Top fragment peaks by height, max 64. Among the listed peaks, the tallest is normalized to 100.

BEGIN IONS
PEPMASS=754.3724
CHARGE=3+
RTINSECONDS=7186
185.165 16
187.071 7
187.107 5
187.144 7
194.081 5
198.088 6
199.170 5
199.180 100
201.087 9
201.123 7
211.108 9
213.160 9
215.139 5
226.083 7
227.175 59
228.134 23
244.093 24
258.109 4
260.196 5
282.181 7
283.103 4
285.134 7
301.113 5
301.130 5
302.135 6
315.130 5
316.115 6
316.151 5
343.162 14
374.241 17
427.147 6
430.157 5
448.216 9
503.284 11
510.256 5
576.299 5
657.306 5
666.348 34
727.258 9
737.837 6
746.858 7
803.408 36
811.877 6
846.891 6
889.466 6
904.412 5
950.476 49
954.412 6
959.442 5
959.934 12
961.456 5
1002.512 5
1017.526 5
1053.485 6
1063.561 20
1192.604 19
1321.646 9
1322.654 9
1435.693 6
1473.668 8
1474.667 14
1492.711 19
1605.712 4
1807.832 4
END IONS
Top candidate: IIVQDAEGNEEIFHYEGGLK [99%]
Mods: none; Intensity explained: 76%; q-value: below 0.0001; Observed mass: 2260.095 Da
Fragment annotation: 185.165 -> internal IV-28; 187.071 -> internal DA; 199.180 -> a2; 201.087 -> internal AE; 213.160 -> internal IV; 227.175 -> b2; 228.134 -> internal VQ; 244.093 -> internal QD; 258.109 -> internal AEG; 260.196 -> y2; 283.103 -> internal EGN-18; 285.134 -> internal FH; 301.113 -> internal EGN; 301.130 -> internal HY; 315.130 -> internal QDA; 316.115 -> internal DAE; 343.162 -> internal VQD; 374.241 -> y4; 430.157 -> internal EGNE; 503.284 -> y5; 666.348 -> y6; 746.858 -> y13^2; 803.408 -> y7; 846.891 -> y15^2; 904.412 -> y16^2; 950.476 -> y8; 959.442 -> y17-18^2; 959.934 -> y17-17^2; 1063.561 -> y9; 1192.604 -> y10; 1321.646 -> y11; 1322.654 -> y11 isotope; 1435.693 -> y12; 1492.711 -> y13; 1807.832 -> y16

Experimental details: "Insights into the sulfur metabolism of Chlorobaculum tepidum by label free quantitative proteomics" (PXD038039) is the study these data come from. The sample was taken from Chlorobaculum tepidum TLS. Protein digestion was performed with trypsin. For these spectra the fragmentation method was HCD.